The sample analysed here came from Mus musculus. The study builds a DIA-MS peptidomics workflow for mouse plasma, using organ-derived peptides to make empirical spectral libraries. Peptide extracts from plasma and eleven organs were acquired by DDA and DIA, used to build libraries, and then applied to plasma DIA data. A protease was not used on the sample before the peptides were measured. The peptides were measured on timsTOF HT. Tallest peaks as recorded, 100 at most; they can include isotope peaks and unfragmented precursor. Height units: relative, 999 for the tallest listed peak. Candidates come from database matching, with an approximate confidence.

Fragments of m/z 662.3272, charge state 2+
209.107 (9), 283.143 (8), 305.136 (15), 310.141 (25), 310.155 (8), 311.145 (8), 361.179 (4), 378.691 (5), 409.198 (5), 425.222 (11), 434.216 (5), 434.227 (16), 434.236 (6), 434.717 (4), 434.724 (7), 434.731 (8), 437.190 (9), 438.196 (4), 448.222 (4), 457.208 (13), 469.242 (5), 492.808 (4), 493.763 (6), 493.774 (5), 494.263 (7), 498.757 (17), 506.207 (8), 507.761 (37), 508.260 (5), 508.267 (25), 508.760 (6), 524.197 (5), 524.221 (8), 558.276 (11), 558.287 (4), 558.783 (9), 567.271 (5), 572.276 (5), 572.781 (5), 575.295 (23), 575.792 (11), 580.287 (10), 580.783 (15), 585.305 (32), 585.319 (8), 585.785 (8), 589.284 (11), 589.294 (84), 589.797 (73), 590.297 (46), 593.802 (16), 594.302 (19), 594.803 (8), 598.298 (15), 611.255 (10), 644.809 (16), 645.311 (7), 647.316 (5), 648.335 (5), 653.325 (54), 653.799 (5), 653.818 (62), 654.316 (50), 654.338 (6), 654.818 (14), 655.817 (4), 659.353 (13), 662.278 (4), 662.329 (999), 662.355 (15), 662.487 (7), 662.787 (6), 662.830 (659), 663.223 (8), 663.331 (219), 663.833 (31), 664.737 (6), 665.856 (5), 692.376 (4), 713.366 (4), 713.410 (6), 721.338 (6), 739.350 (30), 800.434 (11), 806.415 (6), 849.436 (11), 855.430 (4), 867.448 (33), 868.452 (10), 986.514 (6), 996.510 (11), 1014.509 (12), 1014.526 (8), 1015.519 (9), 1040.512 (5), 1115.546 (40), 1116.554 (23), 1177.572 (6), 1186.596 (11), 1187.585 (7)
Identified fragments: 209.107 b2, 305.136 b3-H2O, 310.141 y2, 311.145 y2 13C, 361.179 b7-H2O++, 409.198 a4, 425.222 b8-H2O++, 434.227 b8++, 434.724 b8++ 13C, 437.190 b4, 438.196 b4 13C, 457.208 y3, 498.757 b9-H2O++, 506.207 b5-H2O, 507.761 b9++, 508.260 b9++ 13C, 508.267 b9++ 13C, 508.760 b9++ 13C2, 524.221 b5, 558.276 y9++, 558.783 y9++ 13C, 580.287 b10-H2O++, 580.783 b10-NH3++, 585.305 y4, 589.294 b10++, 589.797 b10++ 13C, 590.297 b10++ 13C2, 593.802 y10++, 594.302 y10++ 13C, 594.803 y10++ 13C2, 611.255 b6, 653.325 prec-H2O++, 653.818 prec-NH3++, 654.316 prec-NH3++ 13C, 654.818 prec-NH3++ 13C2, 662.329 prec++, 713.410 y5, 721.338 b7-H2O, 739.350 b7, 800.434 y6, 849.436 b8-H2O, 867.448 b8, 868.452 b8 13C, 986.514 a9, 996.510 b9-H2O, 1014.509 b9, 1015.519 b9 13C, 1115.546 y9, 1116.554 y9 13C, 1177.572 b10, 1186.596 y10
Best match: HANNSSKKFYQ (0.99)
Chemical formula: C58H86N18O18; Theoretical neutral mass: 1322.6367 Da; Cleavages seen: 9 of 10; Protein: Trifunctional enzyme subunit alpha, mitochondrial (Hadha, Q8BMS1); Location: 753-763; Observed mass: 1322.640 Da; Stretches of unproven order: none